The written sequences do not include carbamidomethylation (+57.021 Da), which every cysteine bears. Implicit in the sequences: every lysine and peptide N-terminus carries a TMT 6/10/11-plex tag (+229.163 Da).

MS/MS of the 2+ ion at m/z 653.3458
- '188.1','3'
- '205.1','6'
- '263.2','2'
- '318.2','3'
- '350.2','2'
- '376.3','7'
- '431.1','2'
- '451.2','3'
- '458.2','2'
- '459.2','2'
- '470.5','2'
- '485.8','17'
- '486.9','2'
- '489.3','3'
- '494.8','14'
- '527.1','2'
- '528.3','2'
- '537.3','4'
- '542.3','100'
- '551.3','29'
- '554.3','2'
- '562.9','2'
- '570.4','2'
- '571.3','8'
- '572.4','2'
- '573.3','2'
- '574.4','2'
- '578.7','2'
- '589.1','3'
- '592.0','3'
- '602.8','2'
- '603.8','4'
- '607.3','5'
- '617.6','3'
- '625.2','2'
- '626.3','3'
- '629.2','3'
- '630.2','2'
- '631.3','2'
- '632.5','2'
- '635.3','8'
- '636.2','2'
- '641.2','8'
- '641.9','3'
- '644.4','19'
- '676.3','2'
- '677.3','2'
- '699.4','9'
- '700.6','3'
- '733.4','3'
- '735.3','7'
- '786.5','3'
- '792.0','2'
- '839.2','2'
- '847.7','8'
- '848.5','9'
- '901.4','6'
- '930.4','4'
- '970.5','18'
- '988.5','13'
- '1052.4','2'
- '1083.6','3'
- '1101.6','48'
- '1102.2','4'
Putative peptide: EVIQSDSLW (0.99)
Formula: C56[13C]4H93N12[15N]O19
Calculated monoisotopic mass: 1304.6815 Da
Precursor error: -3.4 ppm
Explained intensity: 38%
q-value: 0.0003
Organism: Rattus norvegicus
Observed mass: 1304.677 Da
Cleavage: one end was not made by the enzyme
Labelled peaks: y1-NH3 at 188.1, y1 at 205.1, y2 at 318.2, b2 at 458.2, b3 at 571.3, b3 M+1 at 572.4, y5 at 607.3, p-H2O²⁺ at 644.4, b4 at 699.4, b4 M+1 at 700.6, y6 at 735.3, b5 at 786.5, y7 at 848.5, b6 at 901.4, y8-NH3 at 930.4, b7-H2O at 970.5, b7 at 988.5, b8-H2O at 1083.6, b8 at 1101.6

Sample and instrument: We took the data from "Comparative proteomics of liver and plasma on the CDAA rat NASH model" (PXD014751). Source organism: Rattus norvegicus. Conditions of this sample: strain: Han Wistar (RjHan:WI); time: 12 weeks on diet; diet: CDAA and CSAA animals mixed in one TMT plex. Digestion: trypsin. MS2 spectra: CID, acquired on Orbitrap Fusion Lumos. Fragments were measured at unit resolution, so match them within 0.5 m/z.